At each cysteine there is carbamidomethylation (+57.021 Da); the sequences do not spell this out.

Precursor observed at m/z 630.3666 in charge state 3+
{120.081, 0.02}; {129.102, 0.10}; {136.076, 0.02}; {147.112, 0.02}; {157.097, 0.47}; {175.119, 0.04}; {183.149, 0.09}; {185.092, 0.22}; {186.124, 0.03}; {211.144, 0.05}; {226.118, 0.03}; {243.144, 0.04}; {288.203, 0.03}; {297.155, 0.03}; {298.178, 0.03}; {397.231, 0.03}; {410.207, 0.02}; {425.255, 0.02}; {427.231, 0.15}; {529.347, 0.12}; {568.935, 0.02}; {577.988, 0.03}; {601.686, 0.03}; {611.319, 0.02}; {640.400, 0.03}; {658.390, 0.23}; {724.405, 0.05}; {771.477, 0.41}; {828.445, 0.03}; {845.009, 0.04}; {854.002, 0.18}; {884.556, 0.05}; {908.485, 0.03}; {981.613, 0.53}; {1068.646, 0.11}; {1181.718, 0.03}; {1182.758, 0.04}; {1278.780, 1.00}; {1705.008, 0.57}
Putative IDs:
- SPPSNKPLSPLLEQILR (0.99)
Formula: C85H145N23O25 | Monoisotopic mass: 1888.0782 Da | Explained intensity: 85% | Bond coverage: 11 of 16 | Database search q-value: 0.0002 | Protein: GAS2-like protein pickled eggs (LOC113494588, A0A7E5VKK4) | Position in protein: 664-680 | Taxon: Trichoplusia ni | Observed mass: 1888.078 Da
Peak assignments: {"157.10": "a2", "175.12": "y1", "183.15": "internal PL-CO", "185.09": "b2", "211.14": "internal PL", "243.14": "internal NK", "288.20": "y2", "297.16": "b6-H2O^2+", "298.18": "internal PLS", "427.23": "internal PSNK", "529.35": "y4", "611.32": "b6", "658.39": "y5", "771.48": "y6", "884.56": "y7", "908.49": "b9", "981.61": "y8", "1068.65": "y9", "1181.72": "y10", "1278.78": "y11", "1705.01": "y15"}

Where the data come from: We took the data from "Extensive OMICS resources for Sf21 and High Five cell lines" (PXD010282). Organisms in this study: Spodoptera frugiperda and Trichoplusia ni. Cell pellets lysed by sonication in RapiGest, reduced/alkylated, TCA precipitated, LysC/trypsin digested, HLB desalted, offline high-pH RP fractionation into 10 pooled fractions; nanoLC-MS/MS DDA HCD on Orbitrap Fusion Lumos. Conditions of this sample: strain: High Five; material: cells; extract: tryptic peptides, high pH reversed-phase prefractionated; method: MaxQuant Andromeda peak list, HCD FTMS. Digestion protease: trypsin. Charge deconvolution was applied to those fragments whose charge was readable.